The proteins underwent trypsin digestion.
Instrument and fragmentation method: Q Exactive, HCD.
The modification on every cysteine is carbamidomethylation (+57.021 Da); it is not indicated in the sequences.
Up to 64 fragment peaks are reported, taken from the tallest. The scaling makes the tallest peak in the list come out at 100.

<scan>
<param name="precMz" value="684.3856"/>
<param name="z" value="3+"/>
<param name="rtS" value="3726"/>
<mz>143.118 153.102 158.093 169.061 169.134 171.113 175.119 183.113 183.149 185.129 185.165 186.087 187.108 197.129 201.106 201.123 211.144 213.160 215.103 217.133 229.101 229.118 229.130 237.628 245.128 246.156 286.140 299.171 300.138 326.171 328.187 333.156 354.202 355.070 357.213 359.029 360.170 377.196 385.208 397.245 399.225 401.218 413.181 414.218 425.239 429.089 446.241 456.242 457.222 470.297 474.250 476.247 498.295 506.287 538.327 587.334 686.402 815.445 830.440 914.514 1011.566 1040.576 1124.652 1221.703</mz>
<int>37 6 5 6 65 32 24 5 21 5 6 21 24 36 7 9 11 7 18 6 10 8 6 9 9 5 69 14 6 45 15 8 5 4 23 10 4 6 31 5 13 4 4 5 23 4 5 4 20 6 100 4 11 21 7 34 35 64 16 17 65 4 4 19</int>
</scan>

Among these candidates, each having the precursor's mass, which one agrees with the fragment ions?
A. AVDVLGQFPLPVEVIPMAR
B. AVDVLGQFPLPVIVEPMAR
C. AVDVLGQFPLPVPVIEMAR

(A)

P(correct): 99%
Peak assignments: 474.250 is y4, 286.140 is b3, 1011.566 is y9, 169.134 is PV-28 internal, 815.445 is y7, 326.171 is PVE internal, 143.118 is a2, 197.129 is PV internal, 686.402 is y6, 587.334 is y5, 171.113 is b2, 385.208 is b4, 175.119 is y1, 187.108 is VD-28 internal, 425.239 is PVEV internal, 357.213 is a4, 506.287 is y9^2, 183.149 is PL-28 internal, 186.087 is GQ internal, 457.222 is y4-17, 1221.703 is y11, 215.103 is VD internal, 914.514 is y8, 830.440 is b8, 328.187 is DVL internal, 299.171 is LGQ internal, 399.225 is y7-18^2, 211.144 is PL internal, 498.295 is b5, 229.101 is PM internal, 237.628 is y4^2, 245.128 is FP internal, 333.156 is GQF internal, 229.118 is y4-17^2, 201.106 is PM-28 internal, 538.327 is PVEVI internal, 213.160 is VL internal, 300.138 is PMA internal, 185.165 is VL-28 internal, 470.297 is a5, 153.102 is b2-18, 377.196 is y3, 217.133 is FP-28 internal, 229.130 is y2-17, 158.093 is y1-17, 246.156 is y2, 446.241 is LGQF internal, 360.170 is y3-17, 456.242 is y4-18, 1040.576 is b10, 1124.652 is y10